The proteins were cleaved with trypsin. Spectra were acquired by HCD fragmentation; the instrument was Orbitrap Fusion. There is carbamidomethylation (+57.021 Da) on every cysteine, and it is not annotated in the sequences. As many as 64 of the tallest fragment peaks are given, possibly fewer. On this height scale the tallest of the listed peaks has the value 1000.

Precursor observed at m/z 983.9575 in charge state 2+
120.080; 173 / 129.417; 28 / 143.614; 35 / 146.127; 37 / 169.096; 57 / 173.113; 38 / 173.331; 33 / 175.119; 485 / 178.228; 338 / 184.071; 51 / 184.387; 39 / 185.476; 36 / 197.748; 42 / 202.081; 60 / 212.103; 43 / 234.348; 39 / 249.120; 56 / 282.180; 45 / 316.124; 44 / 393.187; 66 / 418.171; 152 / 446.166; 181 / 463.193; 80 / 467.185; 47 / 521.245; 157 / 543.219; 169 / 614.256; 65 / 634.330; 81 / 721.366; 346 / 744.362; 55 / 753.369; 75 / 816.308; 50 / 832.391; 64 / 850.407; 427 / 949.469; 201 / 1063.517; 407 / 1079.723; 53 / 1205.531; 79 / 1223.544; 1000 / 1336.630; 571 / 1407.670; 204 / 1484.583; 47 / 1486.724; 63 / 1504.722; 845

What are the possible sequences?
FSNNPALCNVESIQW(+31.99)R 0.90

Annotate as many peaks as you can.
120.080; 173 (imm F) / 129.417; 28 (unknown) / 143.614; 35 (unknown) / 146.127; 37 (unknown) / 169.096; 57 (int. PA) / 173.113; 38 (unknown) / 173.331; 33 (unknown) / 175.119; 485 (y1) / 178.228; 338 (unknown) / 184.071; 51 (int. SN-H2O) / 184.387; 39 (unknown) / 185.476; 36 (unknown) / 197.748; 42 (unknown) / 202.081; 60 (int. SN) / 212.103; 43 (int. NP) / 234.348; 39 (unknown) / 249.120; 56 (unknown) / 282.180; 45 (int. PAL) / 316.124; 44 (int. SNN) / 393.187; 66 (y2) / 418.171; 152 (unknown) / 446.166; 181 (b4-NH3) / 463.193; 80 (b4) / 467.185; 47 (unknown) / 521.245; 157 (y3) / 543.219; 169 (b5-NH3) / 614.256; 65 (b6-NH3) / 634.330; 81 (y4) / 721.366; 346 (y5) / 744.362; 55 (b7) / 753.369; 75 (unknown) / 816.308; 50 (unknown) / 832.391; 64 (y6-H2O) / 850.407; 427 (y6) / 949.469; 201 (y7) / 1063.517; 407 (y8) / 1079.723; 53 (unknown) / 1205.531; 79 (y9-H2O) / 1223.544; 1000 (y9) / 1336.630; 571 (y10) / 1407.670; 204 (y11) / 1484.583; 47 (unknown) / 1486.724; 63 (y12-H2O) / 1504.722; 845 (y12)

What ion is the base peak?
m/z 1223.544 corresponds to y9, i.e. the last 9 residues (CNVESIQWR), charge 1+.

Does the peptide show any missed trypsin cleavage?
None present.